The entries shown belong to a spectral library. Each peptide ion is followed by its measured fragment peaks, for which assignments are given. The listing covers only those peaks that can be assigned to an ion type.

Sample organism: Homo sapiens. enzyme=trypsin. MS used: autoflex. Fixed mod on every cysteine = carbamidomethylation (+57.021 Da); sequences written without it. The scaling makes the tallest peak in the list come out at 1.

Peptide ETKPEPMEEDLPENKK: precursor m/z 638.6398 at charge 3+
227.100 : 0.042 = int(PE)
308.176 : 0.038 = y5^2
332.670 : 0.036 = b6-H2O^2
389.249 : 0.058 = y3
422.226 : 0.045 = y7^2
438.234 : 0.109 = b4-H2O
486.750 : 0.036 = y8^2
500.286 : 0.038 = y4-H2O
518.294 : 0.077 = y4
542.268 : 0.046 = y9-H2O^2
561.942 : 0.030 = y14^3
567.275 : 0.336 = b5-H2O
585.285 : 0.121 = b5
593.742 : 0.057 = b10^2
597.331 : 0.049 = y5-H2O
602.210 : 0.054 = int(PMEED)
615.343 : 1.000 = y5
632.642 : 0.219 = p-H2O^3
664.329 : 0.104 = b6-H2O
665.320 : 0.222 = y11^2
728.429 : 0.161 = y6
769.353 : 0.033 = y13-H2O^2
769.859 : 0.042 = y13-NH3^2
778.370 : 0.140 = y13^2
778.869 : 0.152 = y13^2 M+1
795.371 : 0.136 = b7-H2O
813.372 : 0.112 = b7
843.456 : 0.265 = y7
924.411 : 0.132 = b8-H2O
942.424 : 0.076 = b8
972.496 : 0.280 = y8
1101.537 : 0.103 = y9
1168.481 : 0.139 = b10-H2O
1186.491 : 0.167 = b10
Estimated confidence: confident, 99%

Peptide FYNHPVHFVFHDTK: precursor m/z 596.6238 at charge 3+
248.157 : 0.445 = y2
439.708 : 0.292 = b7-NH3^2
448.212 : 1.000 = b7^2
506.754 : 0.231 = y8-H2O^2
613.806 : 0.207 = y10^2
647.313 : 0.560 = y5
682.344 : 0.433 = y11^2
682.850 : 0.608 = y11^2 M+1
730.367 : 0.279 = y12-H2O^2
730.849 : 0.297 = y12-NH3^2
739.362 : 0.705 = y12^2
746.384 : 0.297 = y6
758.356 : 0.376 = b6
770.856 : 0.744 = b12^2
820.904 : 0.334 = y13^2
893.445 : 0.596 = y7
895.428 : 0.240 = b7
Estimated confidence: confident, 99%

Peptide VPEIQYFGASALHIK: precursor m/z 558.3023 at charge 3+
371.190 : 0.162 = int(EIQ)
389.733 : 0.109 = y8-H2O^2
421.241 : 0.109 = b4-H2O
439.255 : 0.093 = b4
510.333 : 0.099 = y4
550.282 : 0.076 = b5-NH3
567.309 : 0.281 = b5
581.379 : 0.078 = y5
668.412 : 0.162 = y6
721.435 : 0.140 = y7-H2O
730.372 : 0.399 = b6
739.443 : 0.181 = y7
787.421 : 0.223 = y14^2
796.467 : 1.000 = y8
943.532 : 0.223 = y9
1106.609 : 0.141 = y10
Estimated confidence: confident, 99%

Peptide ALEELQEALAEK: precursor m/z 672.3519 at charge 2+
276.155 : 0.175 = y2
314.166 : 0.152 = b3
347.191 : 0.365 = y3
385.700 : 0.235 = y7-H2O^2
660.361 : 0.725 = y6
771.387 : 0.273 = y7-NH3
788.417 : 0.505 = y7
813.395 : 0.157 = b7
884.440 : 0.164 = b8
901.492 : 0.490 = y8
1030.528 : 0.236 = y9
1159.577 : 1.000 = y10
Estimated confidence: confident, 99%

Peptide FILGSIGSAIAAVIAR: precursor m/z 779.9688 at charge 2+
233.162 : 0.179 = a2
261.159 : 0.255 = b2
500.283 : 0.096 = b5-H2O
518.290 : 0.086 = b5
564.840 : 0.135 = y12^2
600.380 : 0.161 = y6
640.888 : 0.177 = y14-H2O^2
688.411 : 0.105 = b7
713.467 : 0.165 = y7
846.465 : 0.162 = b9
871.540 : 0.122 = y9
928.551 : 1.000 = y10
1041.640 : 0.128 = y11
1185.695 : 0.118 = y13
Estimated confidence: confident, 99%